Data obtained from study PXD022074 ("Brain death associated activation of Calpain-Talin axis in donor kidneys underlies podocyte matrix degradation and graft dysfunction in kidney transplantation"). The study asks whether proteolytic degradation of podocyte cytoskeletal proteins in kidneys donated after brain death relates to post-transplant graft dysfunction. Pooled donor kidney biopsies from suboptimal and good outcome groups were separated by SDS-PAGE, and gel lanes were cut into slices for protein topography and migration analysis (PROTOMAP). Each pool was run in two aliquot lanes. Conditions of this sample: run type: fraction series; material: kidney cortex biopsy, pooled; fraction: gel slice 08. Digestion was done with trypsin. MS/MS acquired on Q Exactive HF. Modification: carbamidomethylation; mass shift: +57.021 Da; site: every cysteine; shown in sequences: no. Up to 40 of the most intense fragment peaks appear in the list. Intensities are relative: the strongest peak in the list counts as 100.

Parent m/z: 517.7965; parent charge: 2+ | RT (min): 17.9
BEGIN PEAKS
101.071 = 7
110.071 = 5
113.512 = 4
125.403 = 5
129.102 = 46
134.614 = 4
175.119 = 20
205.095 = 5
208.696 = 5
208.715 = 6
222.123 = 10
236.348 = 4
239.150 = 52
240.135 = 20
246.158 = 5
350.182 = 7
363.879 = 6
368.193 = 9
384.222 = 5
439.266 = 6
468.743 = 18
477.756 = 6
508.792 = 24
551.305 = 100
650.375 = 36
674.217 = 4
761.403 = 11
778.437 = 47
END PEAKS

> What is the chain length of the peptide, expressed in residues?
9 residues long.

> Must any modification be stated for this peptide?
Nope.

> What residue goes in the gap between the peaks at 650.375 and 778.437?
The match is glutamine (Q): gap 128.062, residue mass 128.059.

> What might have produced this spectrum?
QKQVPAHAR (very high, 99%)

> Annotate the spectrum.
mz,ion
101.071,a1
110.071,immonium H
175.119,y1
239.150,b2-H2O
240.135,b2-NH3
246.158,y2
368.193,b3-NH3
508.792,precursor-H2O^2
551.305,y5
650.375,y6
761.403,y7-NH3
778.437,y7

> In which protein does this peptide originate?
Complement factor B (CFB, P00751), residues 731 to 739.

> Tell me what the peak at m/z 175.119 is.
Assignment for m/z 175.119: y1, i.e. the last residue (R), charge 1+.

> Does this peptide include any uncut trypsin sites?
Missed sites: 1, after K2.